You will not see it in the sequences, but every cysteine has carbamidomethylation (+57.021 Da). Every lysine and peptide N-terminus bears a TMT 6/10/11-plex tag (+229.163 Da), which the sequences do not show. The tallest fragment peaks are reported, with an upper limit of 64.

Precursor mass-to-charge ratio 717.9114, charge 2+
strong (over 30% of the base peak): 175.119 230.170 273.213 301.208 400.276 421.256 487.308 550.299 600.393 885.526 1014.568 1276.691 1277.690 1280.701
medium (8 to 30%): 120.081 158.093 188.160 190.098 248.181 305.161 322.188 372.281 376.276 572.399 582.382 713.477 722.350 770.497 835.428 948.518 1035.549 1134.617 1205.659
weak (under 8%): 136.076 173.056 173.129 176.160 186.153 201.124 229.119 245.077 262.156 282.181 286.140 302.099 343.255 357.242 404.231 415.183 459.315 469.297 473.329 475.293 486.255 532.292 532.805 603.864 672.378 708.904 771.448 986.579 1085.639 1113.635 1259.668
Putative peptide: AVSILGDEVFR
Conf.: almost certain
Modifications: only the fixed ones; Elemental formula: C62[13C]4H108N15[15N]O19; Error: +0.1 ppm; Protein: Intermembrane lipid transfer protein VPS13C (VPS13C, Q709C8); Organism: Homo sapiens
Fragment matches:
cleaved tag: 230.170
y4: 550.299
b1: 301.208
y1: 175.119
b4: 600.393
b7: 885.526
b3: 487.308
b8: 1014.568
b2: 400.276
a1: 273.213
y3: 421.256
y2-NH3: 305.161
y9: 1035.549
y10: 1134.617
b5: 713.477
imm. F: 120.081
a2: 372.281
y1-NH3: 158.093
y7: 835.428
a4: 572.399
y2: 322.188
b4-H2O: 582.382
y6: 722.350
y8: 948.518
b6: 770.497
internal EV: 229.119
internal LGD: 286.140
internal DE: 245.077
y4-H2O: 532.292
internal LGDE: 415.183
internal GDE: 302.099
a3: 459.315
internal SI: 201.124
b9: 1113.635
b3-H2O: 469.297
y3-NH3: 404.231
p-H2O²⁺: 708.904
internal GD: 173.056
a8: 986.579
a9: 1085.639
internal SI-CO: 173.129

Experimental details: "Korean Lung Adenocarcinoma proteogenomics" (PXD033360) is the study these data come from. The material is from Homo sapiens. Conditions of this sample: material: lung tissue; clinical group: never-smoker lung adenocarcinoma without EGFR or ALK alteration; extract: tryptic peptides, high-pH reversed-phase fraction, global proteome; fraction: 1. Proteolysis was carried out with trypsin. Run on Q Exactive, fragmented with HCD.